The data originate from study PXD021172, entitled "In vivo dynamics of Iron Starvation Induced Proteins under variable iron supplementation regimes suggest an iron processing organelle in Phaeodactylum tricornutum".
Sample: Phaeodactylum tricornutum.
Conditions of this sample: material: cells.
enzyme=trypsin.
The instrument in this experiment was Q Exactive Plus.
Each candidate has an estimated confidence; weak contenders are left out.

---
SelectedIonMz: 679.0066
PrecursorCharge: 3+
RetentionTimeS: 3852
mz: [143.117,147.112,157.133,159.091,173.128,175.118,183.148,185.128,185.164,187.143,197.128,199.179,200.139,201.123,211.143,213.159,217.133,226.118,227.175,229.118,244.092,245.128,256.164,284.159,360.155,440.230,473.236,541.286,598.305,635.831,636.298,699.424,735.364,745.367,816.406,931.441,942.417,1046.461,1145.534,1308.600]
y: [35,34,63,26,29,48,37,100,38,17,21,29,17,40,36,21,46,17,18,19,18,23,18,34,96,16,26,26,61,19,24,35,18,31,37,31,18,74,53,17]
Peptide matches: {"LAAPFDLYVNDAFGTAH(+57.02)R": 0.70}
Peak labels: y_1 (175.12); y_3 (440.23); y_4 (541.29); y_5 (598.31); y_6 (745.37); y_7 (816.41); y_8 (931.44); b_2 (185.13); b_3 (256.16); a_2 (157.13); PFD internal (360.16); PFDL internal (473.24); PFDLY internal (636.30); PFDLYV internal (735.36)